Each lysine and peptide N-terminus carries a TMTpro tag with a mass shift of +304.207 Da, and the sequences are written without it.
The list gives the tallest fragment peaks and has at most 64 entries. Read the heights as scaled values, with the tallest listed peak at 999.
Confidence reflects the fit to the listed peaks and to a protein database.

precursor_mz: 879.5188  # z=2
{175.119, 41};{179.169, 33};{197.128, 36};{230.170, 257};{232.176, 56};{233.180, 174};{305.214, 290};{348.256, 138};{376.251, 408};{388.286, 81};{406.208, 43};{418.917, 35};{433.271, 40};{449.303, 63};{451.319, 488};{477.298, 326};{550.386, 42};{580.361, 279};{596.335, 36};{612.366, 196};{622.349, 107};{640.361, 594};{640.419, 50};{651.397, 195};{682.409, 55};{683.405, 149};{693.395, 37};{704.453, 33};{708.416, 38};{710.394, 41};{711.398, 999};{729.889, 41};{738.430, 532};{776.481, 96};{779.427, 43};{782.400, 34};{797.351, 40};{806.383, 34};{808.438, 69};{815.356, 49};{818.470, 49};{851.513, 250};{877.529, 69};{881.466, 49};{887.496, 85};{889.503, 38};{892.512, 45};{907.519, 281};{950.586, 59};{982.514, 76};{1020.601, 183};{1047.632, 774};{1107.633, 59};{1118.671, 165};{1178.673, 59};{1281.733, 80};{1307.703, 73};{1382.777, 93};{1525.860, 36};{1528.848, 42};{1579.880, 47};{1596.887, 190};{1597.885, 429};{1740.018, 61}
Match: ATYAPVISAEK (0.99)
Chemical formula: C68[13C]14H134N14[15N]4O23
Specificity: one end was not made by the enzyme
Order not fixed by the main ion series: none
Ions assigned: 197.128 int(PV); 305.214 cleaved tag; 348.256 a1; 376.251 b1; 449.303 a2; 451.319 y1; 477.298 b2; 580.361 y2; 612.366 a3; 622.349 b3-H2O; 640.361 b3; 651.397 y3; 683.405 a4; 711.398 b4; 738.430 y4; 851.513 y5; 889.503 b6-H2O; 907.519 b6; 950.586 y6; 1020.601 b7; 1047.632 y7; 1107.633 b8; 1118.671 y8; 1178.673 b9; 1281.733 y9; 1307.703 b10; 1382.777 y10

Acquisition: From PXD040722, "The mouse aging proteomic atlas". This one is from Mus musculus. The enzyme used for digestion was trypsin. MS instrument: Orbitrap Fusion Lumos.